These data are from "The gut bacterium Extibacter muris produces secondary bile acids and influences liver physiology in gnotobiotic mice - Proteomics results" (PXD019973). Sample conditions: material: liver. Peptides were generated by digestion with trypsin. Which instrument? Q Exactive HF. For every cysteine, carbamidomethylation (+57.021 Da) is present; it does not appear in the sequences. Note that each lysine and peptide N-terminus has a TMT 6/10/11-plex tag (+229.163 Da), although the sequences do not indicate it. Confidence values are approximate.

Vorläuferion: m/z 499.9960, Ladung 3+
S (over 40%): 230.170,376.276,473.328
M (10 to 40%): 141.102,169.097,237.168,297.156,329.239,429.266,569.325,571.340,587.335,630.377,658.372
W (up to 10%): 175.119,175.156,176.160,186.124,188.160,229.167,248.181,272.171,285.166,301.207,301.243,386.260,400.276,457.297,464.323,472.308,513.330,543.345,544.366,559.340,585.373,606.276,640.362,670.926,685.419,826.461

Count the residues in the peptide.
A total of 8 residues.

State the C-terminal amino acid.
Lysine, symbol K.

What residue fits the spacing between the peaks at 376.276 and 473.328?
A gap of 97.052 fits proline (P), residue mass 97.053.

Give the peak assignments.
[(376.28, "y1 +K"), (473.33, "y2 +P"), (237.17, "y2^2"), (464.32, "y4^2 +PK"), (585.37, "y7^2 +AGN"), (329.24, "b1 +V"), (400.28, "b2 +A"), (457.30, "b3 +G"), (571.34, "b4 +N"), (513.33, "b6^2 +PK"), (301.24, "a1"), (543.35, "a4"), (230.17, "intact tag")]

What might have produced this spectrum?
- VAGNPKPK - confident
Likely interfering peptide: AQASAPAQAPK (3+, m/z 499.96): b2 429.27, y3 544.37, b4 587.34, b5 658.37, b7 826.46